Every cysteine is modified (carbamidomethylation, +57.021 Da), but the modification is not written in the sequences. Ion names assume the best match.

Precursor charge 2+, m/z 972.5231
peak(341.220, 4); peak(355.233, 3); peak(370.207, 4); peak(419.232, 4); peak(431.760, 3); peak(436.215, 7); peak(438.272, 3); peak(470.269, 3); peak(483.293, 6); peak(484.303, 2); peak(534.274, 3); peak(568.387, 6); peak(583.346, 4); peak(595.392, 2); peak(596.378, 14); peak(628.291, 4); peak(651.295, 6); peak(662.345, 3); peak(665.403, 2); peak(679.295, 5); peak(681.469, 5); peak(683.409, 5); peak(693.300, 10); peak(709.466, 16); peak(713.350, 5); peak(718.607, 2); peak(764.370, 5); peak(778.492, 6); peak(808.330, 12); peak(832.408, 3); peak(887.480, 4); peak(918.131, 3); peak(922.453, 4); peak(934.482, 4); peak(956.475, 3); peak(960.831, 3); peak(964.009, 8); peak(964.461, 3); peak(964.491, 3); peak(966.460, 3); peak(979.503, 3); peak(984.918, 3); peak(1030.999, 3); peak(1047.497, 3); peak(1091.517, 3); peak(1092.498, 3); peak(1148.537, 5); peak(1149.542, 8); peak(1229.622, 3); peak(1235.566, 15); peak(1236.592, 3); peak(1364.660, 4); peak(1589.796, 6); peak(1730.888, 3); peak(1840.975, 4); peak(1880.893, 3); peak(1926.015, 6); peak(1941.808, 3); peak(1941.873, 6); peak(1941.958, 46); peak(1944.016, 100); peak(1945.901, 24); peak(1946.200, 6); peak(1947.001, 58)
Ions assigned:
693.300  y(6)
808.330  y(7) +D
1091.517  y(10) +GLI
1148.537  y(11) +G
1235.566  y(12) +S
1589.796  y(15) +QLL
355.233  b(4)
483.293  b(5) +Q
596.378  b(6) +L
709.466  b(7) +L
681.469  a(7)
964.009  p-NH3 2+
1944.016  p
341.220  int(GGLI)
370.207  int(LGAQ)
Top candidate: LLGAQLLSGGLIDCNSGQK
Confidence: high
Runners-up: none
Formula: C82H142N24O28S; Monoisotopic mass: 1943.0146 Da; From protein: Dystonin (Dst, Q91ZU6); Species: Mus musculus; Measured neutral mass: 1943.032 Da; Residues the ladder does not order: L1-A4, G10-I12, C14-K19

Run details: Species sampled: Mus musculus. Experimental condition: material: bone marrow myeloma cells; treatment: immunoprecipitation with anti-YBX1 antibody; extract: YBX1 immunoprecipitate, in-gel trypsin digest. The digesting enzyme was trypsin. Run on Q Exactive HF, fragmented with CID.